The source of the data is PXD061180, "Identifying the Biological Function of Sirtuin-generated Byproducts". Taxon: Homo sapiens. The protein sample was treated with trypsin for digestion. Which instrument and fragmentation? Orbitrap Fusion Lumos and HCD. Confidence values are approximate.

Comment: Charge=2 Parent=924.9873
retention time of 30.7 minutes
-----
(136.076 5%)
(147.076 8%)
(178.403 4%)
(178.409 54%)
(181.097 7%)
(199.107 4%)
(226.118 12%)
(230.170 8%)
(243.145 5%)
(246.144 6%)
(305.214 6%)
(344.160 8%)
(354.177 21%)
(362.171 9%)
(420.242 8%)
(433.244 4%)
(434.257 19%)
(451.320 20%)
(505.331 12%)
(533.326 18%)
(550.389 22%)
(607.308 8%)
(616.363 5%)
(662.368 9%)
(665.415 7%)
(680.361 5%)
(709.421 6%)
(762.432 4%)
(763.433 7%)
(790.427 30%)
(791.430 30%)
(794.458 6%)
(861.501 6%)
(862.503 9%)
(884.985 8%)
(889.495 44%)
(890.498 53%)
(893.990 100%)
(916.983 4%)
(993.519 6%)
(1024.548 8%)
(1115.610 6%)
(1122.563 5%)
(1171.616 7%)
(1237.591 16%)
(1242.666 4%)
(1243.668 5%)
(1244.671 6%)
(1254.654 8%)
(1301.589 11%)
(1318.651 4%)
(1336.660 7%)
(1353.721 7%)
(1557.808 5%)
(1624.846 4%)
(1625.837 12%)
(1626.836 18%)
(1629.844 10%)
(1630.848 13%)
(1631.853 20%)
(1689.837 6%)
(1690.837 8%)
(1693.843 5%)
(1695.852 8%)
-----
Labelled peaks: {"147.076": "y(1) +Q", "246.144": "y(2) +V", "607.308": "y(5) +PTY", "420.242": "b(1) +[+304.2071]-D", "533.326": "b(2) +I", "662.368": "b(3) +E", "790.427": "b(4) +Q", "889.495": "b(5) +V", "1242.666": "b(8) +PQQ", "505.331": "a(2)", "762.432": "a(4)", "861.501": "a(5)", "136.076": "imm Y", "305.214": "cleaved tag", "791.430": "b(4) isotope", "1243.668": "b(8) isotope", "1244.671": "b(8) 2nd isotope"}
Top candidate: [+304.2071]-DIEQVPQQPTYVQ (99%)
Share of listed intensity explained: 26%
Bonds covered: 8 of 12
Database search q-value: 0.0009
Source protein: Growth factor receptor-bound protein 2 (GRB2, P62993)
Position in protein: 150-162
Protein's organism: Homo sapiens
Cleavage: one end was not made by the enzyme
Order taken from the database: P6-Q8, P9-Y11